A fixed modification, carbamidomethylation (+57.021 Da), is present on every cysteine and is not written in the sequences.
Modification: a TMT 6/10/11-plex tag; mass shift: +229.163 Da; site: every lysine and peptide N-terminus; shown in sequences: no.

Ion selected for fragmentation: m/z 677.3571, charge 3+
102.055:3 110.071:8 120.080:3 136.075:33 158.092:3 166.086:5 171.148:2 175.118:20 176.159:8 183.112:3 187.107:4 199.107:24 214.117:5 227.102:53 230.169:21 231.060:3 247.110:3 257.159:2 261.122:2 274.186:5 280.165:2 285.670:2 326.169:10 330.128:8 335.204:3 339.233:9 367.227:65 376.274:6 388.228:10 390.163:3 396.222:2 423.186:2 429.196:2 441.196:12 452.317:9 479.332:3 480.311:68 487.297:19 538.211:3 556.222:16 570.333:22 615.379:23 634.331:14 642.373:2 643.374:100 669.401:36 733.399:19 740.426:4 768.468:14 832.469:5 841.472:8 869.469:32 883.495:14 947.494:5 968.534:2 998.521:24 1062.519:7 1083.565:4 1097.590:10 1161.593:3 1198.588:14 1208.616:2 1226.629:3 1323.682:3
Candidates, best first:
1. HIYPEVDDVVM[Oxidation]VNVR - 0.99
Modified residues: oxidation on M11; Molecular formula: C87[13C]4H145N22[15N]O27S; Theoretical neutral mass: 2029.0506 Da; Share of listed intensity explained: 94%; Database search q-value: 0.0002; Order taken from the database: none
Interpreted peaks: 102.055 (immonium E), 110.071 (immonium H), 136.075 (immonium Y), 158.092 (y1-17), 175.118 (y1), 199.107 (internal-PE-28), 214.117 (internal-VN), 227.102 (internal-PE), 230.169 (intact tag), 231.060 (internal-DD), 247.110 (internal-VM[Oxidation]), 257.159 (y2-17), 261.122 (internal-YP), 274.186 (y2), 326.169 (internal-PEV), 330.128 (internal-VDD), 339.233 (a1), 367.227 (b1), 388.228 (y3), 390.163 (internal-YPE), 429.196 (internal-VDDV), 441.196 (internal-PEVD), 452.317 (a2), 480.311 (b2), 487.297 (y4), 556.222 (internal-PEVDD), 570.333 (y5-64), 615.379 (a3), 634.331 (y5), 643.374 (b3), 669.401 (y6-64), 733.399 (y6), 740.426 (b4), 768.468 (y7-64), 832.469 (y7), 841.472 (a5), 869.469 (b5), 883.495 (y8-64), 947.494 (y8), 968.534 (b6), 998.521 (y9-64), 1062.519 (y9), 1083.565 (b7), 1097.590 (y10-64), 1161.593 (y10), 1198.588 (b8), 1226.629 (y11-64), 1323.682 (y12-64)

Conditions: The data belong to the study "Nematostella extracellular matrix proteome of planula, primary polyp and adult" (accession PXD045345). Sample organism: Nematostella vectensis. Sample details: material: decellularized mesoglea (extracellular matrix). The sample was digested using trypsin. Measurements were performed with Q Exactive as the instrument.